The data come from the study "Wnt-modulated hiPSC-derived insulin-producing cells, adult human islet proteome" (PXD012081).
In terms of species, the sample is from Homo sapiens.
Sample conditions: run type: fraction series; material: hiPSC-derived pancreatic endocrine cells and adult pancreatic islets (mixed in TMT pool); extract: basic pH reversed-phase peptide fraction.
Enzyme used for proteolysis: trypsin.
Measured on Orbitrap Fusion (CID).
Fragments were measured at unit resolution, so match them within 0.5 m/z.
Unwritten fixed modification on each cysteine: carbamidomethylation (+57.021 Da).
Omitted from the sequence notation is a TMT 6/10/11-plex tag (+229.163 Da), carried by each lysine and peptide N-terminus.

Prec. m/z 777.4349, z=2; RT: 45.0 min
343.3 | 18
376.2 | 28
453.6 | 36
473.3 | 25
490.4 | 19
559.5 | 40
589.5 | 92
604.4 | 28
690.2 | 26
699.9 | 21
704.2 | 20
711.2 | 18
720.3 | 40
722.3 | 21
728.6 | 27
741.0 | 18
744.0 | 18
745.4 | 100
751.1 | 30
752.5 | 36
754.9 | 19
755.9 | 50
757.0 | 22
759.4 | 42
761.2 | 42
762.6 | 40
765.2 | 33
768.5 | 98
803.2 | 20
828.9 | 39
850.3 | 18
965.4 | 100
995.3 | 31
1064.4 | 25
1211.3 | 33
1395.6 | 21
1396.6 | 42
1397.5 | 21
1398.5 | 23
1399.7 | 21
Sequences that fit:
  LSEYQDVNK - firm, 99%
Chemical formula: C63[13C]8H114N14[15N]2O22
Theoretical neutral mass: 1552.8503 Da
Mass error: +3.2 ppm
Protein: Rho GTPase-activating protein 44 (ARHGAP44, Q17R89)
Protein's organism: Homo sapiens
Observed mass: 1552.855 Da
Stretches of unproven order: S2-E3
Fragment annotation: 376.2 = y1 | 490.4 = y2 | 589.5 = y3 | 995.3 = y6 | 1211.3 = y8 | 343.3 = b1 | 559.5 = b3 | 722.3 = b4 | 850.3 = b5 | 965.4 = b6 | 1064.4 = b7 | 473.3 = y2-NH3 | 704.2 = y4 or b4-H2O | 768.5 = precursor-H2O++